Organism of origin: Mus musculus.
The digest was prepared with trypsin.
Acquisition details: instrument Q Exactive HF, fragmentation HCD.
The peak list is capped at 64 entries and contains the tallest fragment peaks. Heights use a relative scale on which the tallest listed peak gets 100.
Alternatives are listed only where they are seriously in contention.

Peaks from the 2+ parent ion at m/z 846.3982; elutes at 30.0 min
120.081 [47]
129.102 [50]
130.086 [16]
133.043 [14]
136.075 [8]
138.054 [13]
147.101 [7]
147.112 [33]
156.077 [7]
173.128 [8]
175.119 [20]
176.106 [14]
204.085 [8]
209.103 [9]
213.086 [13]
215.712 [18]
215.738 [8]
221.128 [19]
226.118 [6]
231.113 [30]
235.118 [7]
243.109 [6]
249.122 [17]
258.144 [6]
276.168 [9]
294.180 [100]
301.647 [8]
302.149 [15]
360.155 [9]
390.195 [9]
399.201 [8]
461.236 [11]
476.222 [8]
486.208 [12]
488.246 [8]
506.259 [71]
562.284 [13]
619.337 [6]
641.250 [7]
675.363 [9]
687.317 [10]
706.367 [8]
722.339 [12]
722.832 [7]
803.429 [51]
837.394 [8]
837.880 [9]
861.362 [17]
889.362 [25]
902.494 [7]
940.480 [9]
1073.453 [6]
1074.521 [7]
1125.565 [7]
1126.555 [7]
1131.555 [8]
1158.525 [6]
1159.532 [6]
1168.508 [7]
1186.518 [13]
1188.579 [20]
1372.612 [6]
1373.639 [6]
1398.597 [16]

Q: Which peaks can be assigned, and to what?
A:
294.180 y2
506.259 y4
803.429 y7
129.102 y1-H2O
120.081 Imm-F
147.112 y1
231.113 b2-H2O
889.362 b8
221.128 a2
249.122 b2
861.362 a8
130.086 y1-NH3
1398.597 b13
302.149 b3-H2O
133.043 Imm-C(cam)
213.086 int PD
1186.518 b11
722.339 y13²⁺
940.480 y8
276.168 y2-H2O
360.155 int PDF
837.880 precursor-NH3²⁺
837.394 precursor-H2O²⁺
488.246 y4-H2O
706.367 y6
1125.565 y10
1168.508 b11-H2O
235.118 int HP
1159.532 a11+i
1158.525 a11
1372.612 y12
1073.453 b10
619.337 y5

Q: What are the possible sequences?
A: FTASC(cam)GQHPSLPDFK
Match probability: 0.99
Competing matches: n/a

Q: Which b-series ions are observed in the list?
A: b2, b8, b10, b11 and b13.

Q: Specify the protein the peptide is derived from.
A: Mucin-2 (Fcgbpl1, E9PVG8), residues 474 to 488.